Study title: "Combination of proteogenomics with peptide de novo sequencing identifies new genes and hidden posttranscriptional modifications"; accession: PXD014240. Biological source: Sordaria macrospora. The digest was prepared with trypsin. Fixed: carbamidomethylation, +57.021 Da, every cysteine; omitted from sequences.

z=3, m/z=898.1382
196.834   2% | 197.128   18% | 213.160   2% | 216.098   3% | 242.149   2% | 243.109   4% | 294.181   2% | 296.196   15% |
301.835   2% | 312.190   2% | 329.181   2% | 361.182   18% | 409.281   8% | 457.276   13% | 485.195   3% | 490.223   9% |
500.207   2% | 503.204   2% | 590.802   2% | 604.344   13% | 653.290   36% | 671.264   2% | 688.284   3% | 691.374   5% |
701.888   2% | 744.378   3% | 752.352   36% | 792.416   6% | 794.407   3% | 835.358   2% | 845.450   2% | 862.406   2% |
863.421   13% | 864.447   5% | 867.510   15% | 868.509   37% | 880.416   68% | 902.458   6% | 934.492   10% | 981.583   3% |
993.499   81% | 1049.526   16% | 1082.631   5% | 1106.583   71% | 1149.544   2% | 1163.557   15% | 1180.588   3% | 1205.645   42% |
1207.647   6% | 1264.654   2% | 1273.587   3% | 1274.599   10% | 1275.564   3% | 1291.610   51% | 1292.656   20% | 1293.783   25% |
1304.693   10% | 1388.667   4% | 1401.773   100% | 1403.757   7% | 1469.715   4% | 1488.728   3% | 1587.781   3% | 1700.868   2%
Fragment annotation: 197.13 is int PV, 213.16 is int VL, 216.10 is int SQ, 242.15 is int QI, 243.11 is int NQ, 296.20 is int PVV, 329.18 is int SQI, 361.18 is y3, 409.28 is int PVVL, 457.28 is b4, 490.22 is y4, 604.34 is b5, 653.29 is y5, 691.37 is b6, 744.38 is b14^2, 752.35 is y6, 792.42 is b7, 845.45 is b8-H2O, 862.41 is y7-H2O, 880.42 is y7, 934.49 is b9, 993.50 is y8, 1049.53 is b10, 1106.58 is y9, 1163.56 is b11, 1205.65 is y10, 1274.60 is b12-NH3, 1291.61 is b12, 1388.67 is b13, 1401.77 is y12, 1469.72 is b14-H2O
Best candidate: KSQIFSTAADNQPVVLIQVYEGER
Conf.: 99%
Theoretical neutral mass: 2691.3868 Da | Precursor error: +2.2 ppm | Share of listed intensity explained: 77% | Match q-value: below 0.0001 | Organism: Sordaria macrospora